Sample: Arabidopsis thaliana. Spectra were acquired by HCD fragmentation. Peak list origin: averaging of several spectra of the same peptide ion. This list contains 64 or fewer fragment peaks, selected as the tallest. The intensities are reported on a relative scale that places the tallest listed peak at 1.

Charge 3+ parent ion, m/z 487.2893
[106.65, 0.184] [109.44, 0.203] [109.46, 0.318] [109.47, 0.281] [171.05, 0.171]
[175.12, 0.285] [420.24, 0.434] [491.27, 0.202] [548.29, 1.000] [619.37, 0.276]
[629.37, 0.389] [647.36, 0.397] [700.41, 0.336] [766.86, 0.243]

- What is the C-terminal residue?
  Arginine, i.e. R.

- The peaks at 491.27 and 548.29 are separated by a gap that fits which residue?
  The step is 57.02; glycine (G) has residue mass 57.02 and matches it.

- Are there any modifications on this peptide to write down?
  Yes, as follows: an iTRAQ 8-plex tag on the N-terminus.

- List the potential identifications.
  1. [iTRAQ8plex]-DAGVIAGLNVAR 99%

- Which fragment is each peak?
  175.12: y1
420.24: b1
491.27: b2
548.29: b3
619.37: a4
629.37: y6
647.36: b4
700.41: y7